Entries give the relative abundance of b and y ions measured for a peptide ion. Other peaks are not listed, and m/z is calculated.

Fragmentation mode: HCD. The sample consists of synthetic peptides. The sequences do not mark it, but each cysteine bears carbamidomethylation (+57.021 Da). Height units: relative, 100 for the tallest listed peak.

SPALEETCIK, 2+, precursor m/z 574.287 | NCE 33
147.113 14 y_1
185.092 76 b_2
256.129 92 b_3
260.197 11 y_2
369.213 12 b_4
420.228 27 y_3
446.726 1 y_7++
498.256 6 b_5
521.275 38 y_4
530.771 44 y_9++
627.298 3 b_6
650.318 45 y_5
728.346 3 b_7
779.360 100 y_6
892.444 86 y_7
963.482 90 y_8
1060.534 4 y_9

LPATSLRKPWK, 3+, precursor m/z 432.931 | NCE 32
147.113 18 y_1
211.144 5 b_2
333.192 6 y_2
383.229 2 b_4
430.245 13 y_3
457.782 7 y_7++
508.306 38 y_8++
543.825 92 y_9++
558.340 5 y_4
583.345 25 b_6
592.351 100 y_10++
827.525 3 y_6
914.557 11 y_7
1015.605 16 y_8
1086.642 9 y_9

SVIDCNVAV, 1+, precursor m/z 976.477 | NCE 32
187.108 94 b_2
189.123 7 y_2
300.192 37 b_3
415.219 66 b_4
562.265 8 y_5
575.249 30 b_5
689.292 48 b_6
788.361 100 b_7
859.398 7 b_8

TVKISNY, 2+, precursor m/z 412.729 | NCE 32
182.081 91 y_1
201.123 48 b_2
296.124 12 y_2
329.218 36 b_3
383.156 14 y_3
442.302 49 b_4
496.240 6 y_4
529.334 24 b_5
624.335 100 y_5
643.377 15 b_6
723.404 13 y_6

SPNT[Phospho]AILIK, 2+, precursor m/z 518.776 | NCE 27
147.113 61 y_1
185.092 22 b_2
260.197 29 y_2
299.135 5 b_3
373.281 39 y_3
475.260 100 y_8++
480.149 3 b_4
486.365 14 y_4
551.186 10 b_5
557.402 28 y_5
664.270 18 b_6
738.416 6 y_6
777.354 10 b_7
852.459 29 y_7
890.438 7 b_8

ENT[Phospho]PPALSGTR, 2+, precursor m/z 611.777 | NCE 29
175.119 7 y_1
244.093 11 b_2
276.167 2 y_2
333.188 13 y_3
351.201 8 y_7++
399.727 97 y_8++
420.220 45 y_4
425.107 13 b_3
533.304 25 y_5
604.341 18 y_6
701.394 100 y_7
798.447 78 y_8

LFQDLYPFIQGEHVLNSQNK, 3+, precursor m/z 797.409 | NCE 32
147.113 11 y_1
261.156 44 y_2
389.214 12 y_3
470.254 4 y_8++
476.246 17 y_4
504.245 19 b_4
563.286 3 y_10++
590.289 21 y_5
617.329 6 b_5
627.315 4 y_11++
683.857 17 y_12++
703.373 24 y_6
757.392 11 y_13++
780.393 3 b_6
802.442 11 y_7
805.918 100 y_14++
887.450 33 y_15++
939.501 17 y_8
943.992 3 y_16++
1001.507 6 y_17++
1068.543 7 y_9
1125.565 31 y_10
1253.623 17 y_11
1366.707 10 y_12
1513.776 7 y_13
1610.828 18 y_14

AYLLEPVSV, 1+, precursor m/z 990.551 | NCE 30
205.118 21 y_2
235.108 38 b_2
304.187 7 y_3
348.192 83 b_3
401.239 100 y_4
461.276 15 b_4
530.282 5 y_5
590.318 13 b_5
786.440 4 b_7

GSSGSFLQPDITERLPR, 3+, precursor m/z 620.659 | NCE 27
145.061 12 b_2
175.119 3 y_1
232.093 4 b_3
271.182 1 y_4++
272.172 2 y_2
289.114 2 b_4
376.146 3 b_5
385.256 1 y_3
386.227 2 y_6++
442.769 17 y_7++
500.283 4 y_8++
523.215 2 b_6
548.809 100 y_9++
612.838 71 y_10++
636.299 1 b_7
669.380 98 y_11++
742.915 74 y_12++
764.357 1 b_8
786.431 43 y_13++
814.941 51 y_14++
858.457 33 y_15++
1096.611 2 y_9

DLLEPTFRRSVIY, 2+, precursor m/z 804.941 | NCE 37
182.081 10 y_1
229.118 100 b_2
295.165 9 y_2
342.202 26 b_3
470.772 8 y_7++
564.812 7 b_9++
569.822 83 y_9++
634.343 6 y_10++
637.367 8 y_5
657.862 9 b_11++
690.885 8 y_11++
714.404 6 b_12++
747.427 62 y_12++
940.536 10 y_7
1138.637 9 y_9

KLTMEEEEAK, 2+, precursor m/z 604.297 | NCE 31
147.113 14 y_1
218.150 26 y_2
242.186 13 b_2
343.234 4 b_3
347.193 7 y_3
476.235 7 y_4
603.317 3 b_5
605.278 9 y_5
732.360 3 b_6
734.320 15 y_6
861.402 6 b_7
865.361 21 y_7
966.408 100 y_8
990.445 16 b_8
1061.482 11 b_9
1079.493 45 y_9